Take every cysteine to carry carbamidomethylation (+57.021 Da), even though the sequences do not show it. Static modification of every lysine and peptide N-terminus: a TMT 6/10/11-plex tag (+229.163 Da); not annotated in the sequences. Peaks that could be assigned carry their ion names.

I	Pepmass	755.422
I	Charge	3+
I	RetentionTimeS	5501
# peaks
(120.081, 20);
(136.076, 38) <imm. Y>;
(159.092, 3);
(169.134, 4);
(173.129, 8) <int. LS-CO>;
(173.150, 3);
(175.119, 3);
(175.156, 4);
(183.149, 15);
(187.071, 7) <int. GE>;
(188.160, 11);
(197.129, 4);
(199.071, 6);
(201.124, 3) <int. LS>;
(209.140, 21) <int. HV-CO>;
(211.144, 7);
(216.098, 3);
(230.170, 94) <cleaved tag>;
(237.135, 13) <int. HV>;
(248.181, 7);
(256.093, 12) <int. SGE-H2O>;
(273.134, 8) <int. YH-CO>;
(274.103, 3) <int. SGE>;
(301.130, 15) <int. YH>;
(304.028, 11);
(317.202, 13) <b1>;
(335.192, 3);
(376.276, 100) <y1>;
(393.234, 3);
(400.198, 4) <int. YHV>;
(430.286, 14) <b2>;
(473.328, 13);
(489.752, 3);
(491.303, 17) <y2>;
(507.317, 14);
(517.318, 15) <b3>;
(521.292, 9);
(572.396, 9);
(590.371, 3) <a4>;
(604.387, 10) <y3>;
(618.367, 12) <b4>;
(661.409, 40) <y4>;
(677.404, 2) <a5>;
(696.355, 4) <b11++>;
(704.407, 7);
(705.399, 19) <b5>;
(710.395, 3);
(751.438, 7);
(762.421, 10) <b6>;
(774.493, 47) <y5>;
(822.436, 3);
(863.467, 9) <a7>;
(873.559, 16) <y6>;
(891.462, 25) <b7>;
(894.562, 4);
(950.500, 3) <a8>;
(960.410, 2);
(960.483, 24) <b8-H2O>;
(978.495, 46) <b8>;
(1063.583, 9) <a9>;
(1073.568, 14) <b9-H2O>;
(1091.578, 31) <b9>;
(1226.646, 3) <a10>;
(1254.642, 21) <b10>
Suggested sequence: SLSTSGESLYHVLGLDK
Probability correct: 0.99
Elemental formula: C95[13C]8H168N22[15N]2O32; Matched intensity: 80%; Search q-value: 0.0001; Protein match: DnaJ homolog subfamily C member 5 (Dnajc5, P60904); Organism: Mus musculus

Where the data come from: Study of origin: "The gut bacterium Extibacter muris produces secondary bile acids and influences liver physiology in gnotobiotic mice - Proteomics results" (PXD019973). The biological material was derived from Mus musculus. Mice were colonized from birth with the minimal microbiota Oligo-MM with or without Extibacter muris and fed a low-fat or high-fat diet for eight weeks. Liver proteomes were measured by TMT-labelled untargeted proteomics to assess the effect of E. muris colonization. enzyme=trypsin. Instrument used: Q Exactive HF.